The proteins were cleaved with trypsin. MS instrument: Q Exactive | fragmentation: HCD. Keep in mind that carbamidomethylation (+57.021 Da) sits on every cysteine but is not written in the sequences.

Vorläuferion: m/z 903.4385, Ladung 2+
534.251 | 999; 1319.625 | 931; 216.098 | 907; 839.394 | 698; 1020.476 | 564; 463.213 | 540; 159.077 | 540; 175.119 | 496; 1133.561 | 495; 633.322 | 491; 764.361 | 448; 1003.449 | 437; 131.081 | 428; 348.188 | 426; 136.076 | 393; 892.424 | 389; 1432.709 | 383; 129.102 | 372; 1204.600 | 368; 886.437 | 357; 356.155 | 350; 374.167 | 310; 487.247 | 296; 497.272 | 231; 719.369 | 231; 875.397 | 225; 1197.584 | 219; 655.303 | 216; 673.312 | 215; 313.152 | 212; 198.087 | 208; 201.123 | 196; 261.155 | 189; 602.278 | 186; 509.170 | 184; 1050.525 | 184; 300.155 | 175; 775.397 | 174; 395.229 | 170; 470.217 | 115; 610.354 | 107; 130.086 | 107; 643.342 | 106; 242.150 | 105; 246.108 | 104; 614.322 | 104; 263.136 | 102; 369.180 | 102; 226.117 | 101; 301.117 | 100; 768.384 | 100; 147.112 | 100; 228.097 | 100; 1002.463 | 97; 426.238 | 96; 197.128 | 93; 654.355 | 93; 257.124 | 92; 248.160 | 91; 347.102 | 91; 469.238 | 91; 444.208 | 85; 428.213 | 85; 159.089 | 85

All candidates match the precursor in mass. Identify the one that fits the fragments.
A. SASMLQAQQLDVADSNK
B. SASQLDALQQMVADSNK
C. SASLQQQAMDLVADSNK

Answer: B, SASQLDALQQMVADSNK. How many b and y ions match? 8 for A, 19 for B and 10 for C.

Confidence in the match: 99%
Ions assigned:
129.102,y1-H2O
130.086,y1-NH3
131.081,a2
147.112,y1
159.077,b2
198.087,int. SQ-H2O
216.098,int. SQ
228.097,b3-H2O
242.150,int. QL
246.108,b3
257.124,int. QQ
261.155,y2
300.155,int. LDA
348.188,y3
356.155,b4-H2O
374.167,b4
428.213,int. QLDA
444.208,int. SQLD
463.213,y4
469.238,b5-H2O
487.247,b5
534.251,y5
602.278,b6
633.322,y6
655.303,b7-H2O
673.312,b7
764.361,y7
768.384,b8-H2O
875.397,y8-NH3
892.424,y8
1002.463,y9-H2O
1003.449,y9-NH3
1020.476,y9
1133.561,y10
1204.600,y11
1319.625,y12
1432.709,y13